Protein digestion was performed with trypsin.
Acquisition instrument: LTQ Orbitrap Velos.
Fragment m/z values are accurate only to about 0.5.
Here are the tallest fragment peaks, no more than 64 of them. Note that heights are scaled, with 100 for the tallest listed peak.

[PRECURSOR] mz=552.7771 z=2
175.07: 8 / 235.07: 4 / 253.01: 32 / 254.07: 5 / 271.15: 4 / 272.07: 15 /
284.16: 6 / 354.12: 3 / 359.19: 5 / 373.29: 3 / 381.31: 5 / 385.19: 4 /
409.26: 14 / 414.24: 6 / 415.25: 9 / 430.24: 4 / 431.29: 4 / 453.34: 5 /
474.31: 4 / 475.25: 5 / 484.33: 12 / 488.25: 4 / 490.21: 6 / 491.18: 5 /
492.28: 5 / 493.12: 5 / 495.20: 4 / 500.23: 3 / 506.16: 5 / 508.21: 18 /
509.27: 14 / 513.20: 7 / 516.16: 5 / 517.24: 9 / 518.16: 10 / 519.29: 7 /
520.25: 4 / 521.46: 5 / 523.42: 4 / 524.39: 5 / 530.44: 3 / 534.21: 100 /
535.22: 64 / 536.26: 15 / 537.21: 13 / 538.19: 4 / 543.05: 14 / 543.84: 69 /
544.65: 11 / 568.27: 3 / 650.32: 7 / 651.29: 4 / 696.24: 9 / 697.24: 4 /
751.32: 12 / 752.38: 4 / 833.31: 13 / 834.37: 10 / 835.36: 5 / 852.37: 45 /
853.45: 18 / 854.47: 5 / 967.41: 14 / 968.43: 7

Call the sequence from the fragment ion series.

The neutral mass is 1103.540 Da for the 2+ precursor at m/z 552.7771.

For the y series, read from the C-terminus and start from water plus a proton (19.018):
y1 175.07: +156.05 = R
y2 272.07: +97.00 = P
y3 409.26: +137.19 = H
y4 537.21: +127.95 = K/Q
y5 650.32: +113.11 = L/I
y6 751.32: +101.00 = T
y7 852.37: +101.05 = T
y8 967.41: +115.04 = D
Mass difference, last y ion to MH+: 137.14 = H

The b series is read from the N-terminus and starts from a proton (1.007):
b2 253.01: +252.00 = maybe D + H; order not shown
b3 354.12: +101.11 = T
b5 568.27: +214.15 = maybe D + V, or L/I + T; order not shown
b6 696.24: +127.97 = K/Q
b7 833.31: +137.07 = H
Step from the final b ion to the whole peptide (MH+ - H2O): 253.23 = maybe P + R; order not shown

Match = HDTTLQHPR, mass (calc.) = 1103.547 Da. The masses do not tell L from I or K from Q, so that choice is not read from the ladders.

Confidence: 99%
Marked peaks: 175.07 [y1] | 235.07 [b2-H2O] | 253.01 [b2] | 272.07 [y2] | 354.12 [b3] | 409.26 [y3] | 484.33 [y8^2] | 537.21 [y4] | 538.19 [y4+i] | 543.84 [p-H2O^2] | 568.27 [b5] | 650.32 [y5] | 651.29 [y5+i] | 696.24 [b6] | 697.24 [b6+i] | 751.32 [y6] | 752.38 [y6+i] | 833.31 [b7] | 852.37 [y7] | 853.45 [y7+i] | 967.41 [y8] | 968.43 [y8+i]